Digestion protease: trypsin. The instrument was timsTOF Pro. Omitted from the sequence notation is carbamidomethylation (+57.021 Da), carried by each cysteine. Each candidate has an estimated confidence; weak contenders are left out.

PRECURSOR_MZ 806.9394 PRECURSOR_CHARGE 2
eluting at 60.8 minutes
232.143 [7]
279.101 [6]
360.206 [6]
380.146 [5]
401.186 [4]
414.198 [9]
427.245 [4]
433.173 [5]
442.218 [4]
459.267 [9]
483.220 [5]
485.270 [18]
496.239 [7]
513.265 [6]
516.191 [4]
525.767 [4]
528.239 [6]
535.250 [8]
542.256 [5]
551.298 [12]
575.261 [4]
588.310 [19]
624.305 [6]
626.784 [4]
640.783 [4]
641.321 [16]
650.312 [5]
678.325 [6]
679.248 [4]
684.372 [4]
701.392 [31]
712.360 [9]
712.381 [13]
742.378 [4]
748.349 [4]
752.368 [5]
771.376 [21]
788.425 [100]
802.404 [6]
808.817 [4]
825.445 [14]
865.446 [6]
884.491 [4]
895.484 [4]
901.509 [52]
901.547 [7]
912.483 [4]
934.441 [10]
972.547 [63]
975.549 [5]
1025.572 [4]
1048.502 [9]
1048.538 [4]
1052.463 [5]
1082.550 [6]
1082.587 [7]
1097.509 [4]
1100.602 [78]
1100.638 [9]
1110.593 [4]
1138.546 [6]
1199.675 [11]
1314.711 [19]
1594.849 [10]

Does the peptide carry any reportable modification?
Negative.

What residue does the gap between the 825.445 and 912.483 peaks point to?
The spacing comes out at 87.038. That corresponds to serine (S), residue mass 87.032.

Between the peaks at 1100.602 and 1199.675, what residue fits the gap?
Between the peaks lies a gap of 99.073, matching valine (V), for which the residue mass is 99.068.

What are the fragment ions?
- y2, 232.143
- y4, 459.267
- y5, 588.310
- y6, 701.392
- y7, 788.425
- y8, 901.509
- y9, 972.547
- y10, 1100.602
- y11, 1199.675
- y12, 1314.711
- b4, 414.198
- b5, 513.265
- b6, 641.321
- b7, 712.360
- b8, 825.445
- b9, 912.483
- b10, 1025.572
- y6-NH3, 684.372
- y8-NH3, 884.491
- y10-H2O, 1082.587
- b5-NH3, 496.239
- b6-NH3, 624.305
- a5, 485.270

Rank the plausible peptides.
LGQDVQALSLEVQGR [near certain, 99%]

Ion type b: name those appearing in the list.
b4, b5, b6, b7, b8, b9 and b10.

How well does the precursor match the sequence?
From the calculated m/z, 806.9363, an error of +3.8 ppm follows.

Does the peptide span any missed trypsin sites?
No missed sites.